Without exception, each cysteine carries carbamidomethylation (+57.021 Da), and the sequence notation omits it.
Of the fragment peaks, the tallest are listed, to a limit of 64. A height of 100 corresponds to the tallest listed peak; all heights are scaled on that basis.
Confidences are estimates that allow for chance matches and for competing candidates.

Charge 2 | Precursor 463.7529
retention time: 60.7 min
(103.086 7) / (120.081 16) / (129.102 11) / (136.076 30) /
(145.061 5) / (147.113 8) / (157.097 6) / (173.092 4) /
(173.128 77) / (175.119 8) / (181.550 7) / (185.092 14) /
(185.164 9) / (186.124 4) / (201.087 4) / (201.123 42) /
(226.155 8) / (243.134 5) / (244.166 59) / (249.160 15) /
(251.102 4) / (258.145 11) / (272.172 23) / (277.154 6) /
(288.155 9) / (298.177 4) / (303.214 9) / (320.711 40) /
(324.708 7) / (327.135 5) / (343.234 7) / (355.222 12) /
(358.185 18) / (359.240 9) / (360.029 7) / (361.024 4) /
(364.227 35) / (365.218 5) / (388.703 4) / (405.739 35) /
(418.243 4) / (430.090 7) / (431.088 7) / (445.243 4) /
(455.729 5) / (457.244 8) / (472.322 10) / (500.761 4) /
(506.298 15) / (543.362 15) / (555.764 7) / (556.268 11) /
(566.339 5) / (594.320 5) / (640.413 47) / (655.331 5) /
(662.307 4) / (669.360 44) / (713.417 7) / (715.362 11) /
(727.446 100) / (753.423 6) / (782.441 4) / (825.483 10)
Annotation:
- y1 +K, 147.113
- y2 +P, 244.166
- y3 +V, 343.234
- y4 +Y, 506.298
- y5 +Y, 669.360
- y6 +I, 782.441
- b2 +SG, 145.061
- b3 +I, 258.145
- y1-H2O, 129.102
- y2-H2O, 226.155
- immonium Y, 136.076
Peptide: SGIYYVPK
Estimated probability: 0.99
Runners-up: none
Mods: none; Chemical formula: C45H67N9O12; Error: +0.4 ppm; Backbone bonds with an ion: 6 of 7; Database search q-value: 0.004

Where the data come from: The sample derives from Mus musculus. Sample details: strain: immortalized bone-marrow-derived macrophages (iBMDM); material: cells; genotype: wild type; treatment: Pam3CSK4 priming then transfected Kdo2-lipid A (double stimulation); time: 6 h priming then 24 h transfection. enzyme=trypsin. The mass spectrometer used was LTQ Orbitrap Elite, with HCD as the fragmentation method.